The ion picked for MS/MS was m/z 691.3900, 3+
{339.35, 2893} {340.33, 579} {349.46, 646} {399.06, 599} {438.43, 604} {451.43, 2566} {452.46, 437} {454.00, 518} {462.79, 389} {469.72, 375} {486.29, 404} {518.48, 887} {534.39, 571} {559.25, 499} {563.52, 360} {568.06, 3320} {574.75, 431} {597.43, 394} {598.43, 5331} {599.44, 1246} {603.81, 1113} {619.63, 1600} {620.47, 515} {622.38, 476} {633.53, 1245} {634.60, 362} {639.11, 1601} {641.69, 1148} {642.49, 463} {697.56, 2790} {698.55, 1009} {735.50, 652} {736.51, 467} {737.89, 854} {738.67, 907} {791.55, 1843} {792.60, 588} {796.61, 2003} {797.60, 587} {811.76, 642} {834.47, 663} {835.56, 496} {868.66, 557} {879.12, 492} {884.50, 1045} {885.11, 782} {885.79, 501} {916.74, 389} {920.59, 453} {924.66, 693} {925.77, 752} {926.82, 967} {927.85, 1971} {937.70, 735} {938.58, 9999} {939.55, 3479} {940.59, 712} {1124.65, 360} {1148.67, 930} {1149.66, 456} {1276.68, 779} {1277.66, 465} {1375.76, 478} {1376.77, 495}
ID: [iTRAQ8plex]-DEELFPLQVVM[Oxidation]K[iTRAQ8plex], 99%
Modified residues: an iTRAQ 8-plex tag on the N-terminus, oxidation on M11 and an iTRAQ 8-plex tag on K12
Chemical formula: C80[13C]14H154N20[15N]2O27S
Mass error: -0.2 ppm
Bond coverage: 8 of 11
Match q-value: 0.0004
Annotation: 349.46 = y3^2 | 451.43 = y1 | 452.46 = y1 13C | 518.48 = b6^2 | 568.06 = y7^2 | 598.43 = y2 | 599.44 = y2 13C | 639.11 = b8^2 | 641.69 = y8^2 | 697.56 = y3 | 698.55 = y3 13C | 737.89 = b10^2 | 791.55 = b4 | 792.60 = b4 13C | 796.61 = y4 | 797.60 = y4 13C | 920.59 = b5-H2O | 924.66 = y5 | 938.58 = b5 | 939.55 = b5 13C | 1148.67 = b7 | 1149.66 = b7 13C | 1276.68 = b8 | 1277.66 = b8 13C | 1375.76 = b9 | 1376.77 = b9 13C

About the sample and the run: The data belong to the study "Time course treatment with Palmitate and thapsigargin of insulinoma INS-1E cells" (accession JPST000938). Sampled organism(s): Rattus rattus. Conditions of this sample: material: INS-1E insulinoma cells; strain: INS-1E. The peptides result from digestion with trypsin. Acquired on LTQ Orbitrap Velos with CID. Low-resolution MS/MS; allow 0.5 m/z on fragment masses.